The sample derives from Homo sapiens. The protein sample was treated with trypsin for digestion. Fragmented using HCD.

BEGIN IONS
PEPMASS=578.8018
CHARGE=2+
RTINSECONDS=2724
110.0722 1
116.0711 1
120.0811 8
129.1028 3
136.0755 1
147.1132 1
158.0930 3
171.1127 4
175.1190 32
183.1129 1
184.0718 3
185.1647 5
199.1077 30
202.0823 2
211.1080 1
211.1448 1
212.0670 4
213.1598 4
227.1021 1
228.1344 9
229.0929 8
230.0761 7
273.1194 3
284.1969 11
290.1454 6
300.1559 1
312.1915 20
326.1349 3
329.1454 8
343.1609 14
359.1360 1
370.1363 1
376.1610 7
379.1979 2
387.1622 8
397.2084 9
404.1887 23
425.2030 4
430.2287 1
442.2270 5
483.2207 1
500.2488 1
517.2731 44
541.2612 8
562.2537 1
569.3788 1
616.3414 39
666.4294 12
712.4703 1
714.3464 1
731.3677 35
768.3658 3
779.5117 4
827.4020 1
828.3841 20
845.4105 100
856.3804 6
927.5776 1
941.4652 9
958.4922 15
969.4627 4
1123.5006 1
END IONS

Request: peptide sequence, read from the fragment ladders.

For the precursor at m/z 578.8018 in charge state 2+, the neutral mass is 1155.589 Da.

From a start of water plus a proton (19.018), the y ions read from the C-terminal end:
y1 175.1190: +156.1012 = R
y2 290.1454: +115.0264 = D
y3 404.1887: +114.0433 = N
y4 517.2731: +113.0844 = L/I
y5 616.3414: +99.0683 = V
y6 731.3677: +115.0263 = D
y7 845.4105: +114.0428 = N
y8 958.4922: +113.0817 = L/I
Last y ion to whole peptide (MH+): 198.10 = a mass that would fit P + T

We read the b series from the N-terminus, starting from a proton (1.007):
b2 199.1077: +198.1004 = a mass that would fit P + T
b3 312.1915: +113.0838 = L/I
b5 541.2612: +229.0697 = a mass that would fit D + N

What the steps support is [198.1004]LNDVLNDR; they leave the rest open. L stands for leucine or isoleucine, which have the same mass.

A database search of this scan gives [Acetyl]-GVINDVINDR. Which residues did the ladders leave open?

[Acetyl]-GV weighs 198.100, for the gap of 198.1004.
Calculated mass 1155.588 Da; observed 1155.589 Da.

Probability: 99%
Peak assignments: 845.4105 is y7 | 517.2731 is y4 | 616.3414 is y5 | 731.3677 is y6 | 175.1190 is y1 | 199.1077 is b2 | 404.1887 is y3 | 828.3841 is y7-NH3 | 312.1915 is b3 | 958.4922 is y8 | 343.1609 is internal IND | 284.1969 is a3 | 228.1344 is internal IN | 941.4652 is y8-NH3 | 541.2612 is b5 | 387.1622 is y3-NH3 | 329.1454 is internal NDV | 230.0761 is internal ND | 290.1454 is y2 | 185.1647 is internal VI-CO | 442.2270 is internal VIND | 213.1598 is internal VI | 171.1127 is a2 | 158.0930 is y1-NH3 | 273.1194 is y2-NH3 | 202.0823 is internal ND-CO | 500.2488 is y4-NH3 | 827.4020 is y7-H2O | 714.3464 is y6-NH3